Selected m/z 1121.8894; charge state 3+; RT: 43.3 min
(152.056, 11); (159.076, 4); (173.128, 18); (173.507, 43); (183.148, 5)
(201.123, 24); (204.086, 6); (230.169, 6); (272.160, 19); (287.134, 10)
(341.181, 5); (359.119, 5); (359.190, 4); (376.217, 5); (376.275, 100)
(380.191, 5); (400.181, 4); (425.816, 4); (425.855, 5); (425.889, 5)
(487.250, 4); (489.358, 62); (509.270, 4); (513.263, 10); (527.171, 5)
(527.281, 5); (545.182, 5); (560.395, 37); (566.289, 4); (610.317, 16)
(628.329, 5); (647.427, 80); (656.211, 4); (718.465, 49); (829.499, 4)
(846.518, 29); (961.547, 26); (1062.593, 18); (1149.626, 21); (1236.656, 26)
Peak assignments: y1 at 376.275; y4 at 647.427; y2 at 489.358; y5 at 718.465; y3 at 560.395; y6 at 846.518; y10 at 1236.656; y7 at 961.547; b2 at 201.123; y9 at 1149.626; b3 at 272.160; a2 at 173.128; y8 at 1062.593; y10-17^2+ at 610.317; ASQ internal at 287.134; whole tag at 230.169; PISTQT internal at 628.329; PISTQ internal at 527.281; END internal at 359.119; b4-18 at 341.181; y6-17 at 829.499; b5 at 487.250; AS internal at 159.076; b6-18 at 566.289; b4 at 359.190
Best hit: TVASQPISTQTLVEGENDEQSSTDQASAIK[TMT6plex]
Est. probability: 0.90
Elemental formula: C136[13C]4H232N37[15N]O57
Theoretical neutral mass: 3362.6528 Da
Mass error: -1.9 ppm
Cleavages seen: 14 of 29
Precursor neutral mass: 3362.646 Da
Order taken from the database: T1-V2, P6-Q20

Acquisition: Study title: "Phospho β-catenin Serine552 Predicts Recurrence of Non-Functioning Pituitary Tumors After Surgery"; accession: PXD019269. The sample comes from Homo sapiens. The sample: material: pituitary tumour tissue; clinical group: non-functioning pituitary tumour; extract: TiO2 phosphopeptide enrichment; tmt channels: non-invasive/non-recurrent (126), invasive (127, 129), recurrent (130); fraction: bRPLC fraction 4. The protein sample was treated with trypsin for digestion. Fragmentation by HCD; spectra measured on LTQ Orbitrap.